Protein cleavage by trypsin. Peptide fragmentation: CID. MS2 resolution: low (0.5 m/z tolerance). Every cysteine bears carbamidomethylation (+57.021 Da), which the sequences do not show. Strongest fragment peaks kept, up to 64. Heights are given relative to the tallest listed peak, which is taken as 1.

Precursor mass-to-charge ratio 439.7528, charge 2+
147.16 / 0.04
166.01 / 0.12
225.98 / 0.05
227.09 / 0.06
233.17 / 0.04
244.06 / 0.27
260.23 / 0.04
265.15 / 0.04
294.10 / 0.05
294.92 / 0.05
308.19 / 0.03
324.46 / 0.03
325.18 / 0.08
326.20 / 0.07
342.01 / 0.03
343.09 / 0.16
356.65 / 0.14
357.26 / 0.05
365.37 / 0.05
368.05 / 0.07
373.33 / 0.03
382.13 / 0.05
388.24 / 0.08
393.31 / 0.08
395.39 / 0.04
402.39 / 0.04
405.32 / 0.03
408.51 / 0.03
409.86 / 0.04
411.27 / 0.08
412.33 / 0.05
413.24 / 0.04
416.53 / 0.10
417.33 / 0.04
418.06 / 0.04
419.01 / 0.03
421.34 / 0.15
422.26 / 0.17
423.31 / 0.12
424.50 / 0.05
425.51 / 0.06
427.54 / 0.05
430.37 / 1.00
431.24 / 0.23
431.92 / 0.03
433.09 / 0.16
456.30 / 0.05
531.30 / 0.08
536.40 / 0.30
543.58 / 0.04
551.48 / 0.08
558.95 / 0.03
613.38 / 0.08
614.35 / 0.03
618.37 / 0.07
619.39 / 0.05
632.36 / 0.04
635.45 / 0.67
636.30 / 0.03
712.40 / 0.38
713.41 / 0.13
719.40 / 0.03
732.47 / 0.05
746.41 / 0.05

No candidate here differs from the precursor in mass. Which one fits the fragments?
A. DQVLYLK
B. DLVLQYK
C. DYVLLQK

A. The counts of b and y ions that match are 11 for A, 5 for B and 4 for C.

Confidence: 99%
Ions assigned:
147.16  y1+
227.09  b2-NH3+
244.06  b2+
260.23  y2+
325.18  b3-H2O+
343.09  b3+
405.32  y3-H2O+
423.31  y3+
424.50  y3+ 13C
430.37  precursor-H2O++
456.30  b4+
536.40  y4+
618.37  y5-NH3+
635.45  y5+
636.30  y5+ 13C
732.47  b6+